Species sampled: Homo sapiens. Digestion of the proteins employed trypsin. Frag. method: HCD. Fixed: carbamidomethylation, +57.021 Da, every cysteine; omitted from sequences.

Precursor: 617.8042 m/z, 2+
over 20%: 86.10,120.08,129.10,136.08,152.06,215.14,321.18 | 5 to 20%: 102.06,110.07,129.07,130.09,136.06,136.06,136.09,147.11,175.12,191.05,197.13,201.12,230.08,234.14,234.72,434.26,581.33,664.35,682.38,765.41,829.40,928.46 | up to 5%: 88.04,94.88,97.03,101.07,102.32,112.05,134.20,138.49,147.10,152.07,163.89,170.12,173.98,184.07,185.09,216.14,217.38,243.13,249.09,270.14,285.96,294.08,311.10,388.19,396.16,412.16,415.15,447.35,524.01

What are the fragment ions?
147.11 = y1, 234.14 = y2, 321.18 = y3, 434.26 = y4, 581.33 = y5, 682.38 = y6, 243.13 = b2, 129.10 = y1-H2O, 130.09 = y1-NH3, 765.41 = y7-CH4SO, 388.19 = b3-H2O, 102.06 = a1, 215.14 = a2, 201.12 = LS internal, 249.09 = M[+15.9949]T internal, 311.10 = YM[+15.9949] internal, 86.10 = imm(L/I), 120.08 = imm(F), 136.08 = imm(Y)

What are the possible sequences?
EIYM[+15.9949]TFLSSK
ID confidence: high